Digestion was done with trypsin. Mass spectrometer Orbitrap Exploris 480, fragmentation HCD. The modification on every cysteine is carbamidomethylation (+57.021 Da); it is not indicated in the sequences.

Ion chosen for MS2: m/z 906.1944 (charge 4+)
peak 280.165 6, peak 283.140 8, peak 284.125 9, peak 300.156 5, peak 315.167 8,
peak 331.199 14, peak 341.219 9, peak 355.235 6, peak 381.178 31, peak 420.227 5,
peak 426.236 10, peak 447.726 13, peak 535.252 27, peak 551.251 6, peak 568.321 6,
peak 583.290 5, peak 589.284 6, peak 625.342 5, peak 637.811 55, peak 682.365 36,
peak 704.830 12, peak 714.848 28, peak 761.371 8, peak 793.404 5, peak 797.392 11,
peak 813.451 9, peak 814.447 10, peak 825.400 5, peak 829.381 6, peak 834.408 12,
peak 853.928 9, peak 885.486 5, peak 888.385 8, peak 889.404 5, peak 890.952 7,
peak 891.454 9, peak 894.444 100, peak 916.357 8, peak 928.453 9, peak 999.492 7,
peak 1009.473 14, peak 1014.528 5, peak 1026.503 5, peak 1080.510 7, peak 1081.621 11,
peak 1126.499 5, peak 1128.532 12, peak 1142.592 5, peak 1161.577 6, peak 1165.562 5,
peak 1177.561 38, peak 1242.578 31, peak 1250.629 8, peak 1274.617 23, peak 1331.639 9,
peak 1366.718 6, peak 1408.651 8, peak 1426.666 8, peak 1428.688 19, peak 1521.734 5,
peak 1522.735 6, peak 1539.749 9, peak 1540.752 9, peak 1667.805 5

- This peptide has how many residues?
  Number of residues: 36.

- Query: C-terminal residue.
  Residue: alanine (A).

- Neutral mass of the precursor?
  The value is 3620.748 Da, the product of (m/z − 1.00728) and 4.

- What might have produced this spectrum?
  1) SEGTFGIHVAENPSIQLLEGNPGPPADPDGGPRPQA (confidence 99%)

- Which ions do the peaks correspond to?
  894.444  y9
637.811  y13++
1177.561  y12
682.365  y7
381.178  int PPAD
1242.578  b12
714.848  y15++
535.252  int PGPPAD
1274.617  y13
1428.688  y15
1009.473  y10
447.726  y9++
704.830  b14-H2O++
1128.532  b11
834.408  b16++
797.392  y8
426.236  int PSIQ
1540.752  b15 isotope
928.453  b9
1331.639  y14
891.454  b17++ isotope
284.125  int PAD
1539.749  b15
761.371  b15-H2O++
1426.666  b14
1408.651  b14-H2O
315.167  y3
890.952  b17++
1080.510  y11
999.492  b10
568.321  y5
355.235  int IQL
589.284  y12++
829.381  b8
1522.735  b15-H2O isotope
1667.805  b16
825.400  b16-H2O++
625.342  y6
1521.734  b15-H2O
300.156  int VAE
420.227  int PGPPA

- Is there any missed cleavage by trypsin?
  The peptide contains none.

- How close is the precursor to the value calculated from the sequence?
  The theoretical value, m/z 906.1947, yields a relative error of -0.3 ppm.

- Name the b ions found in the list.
  b8, b9, b10, b11, b12, b14, b15, b16 and b17.

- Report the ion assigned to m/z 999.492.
  The identity of the m/z 999.492 peak is b10: the first 10 residues (SEGTFGIHVA), charge 1+.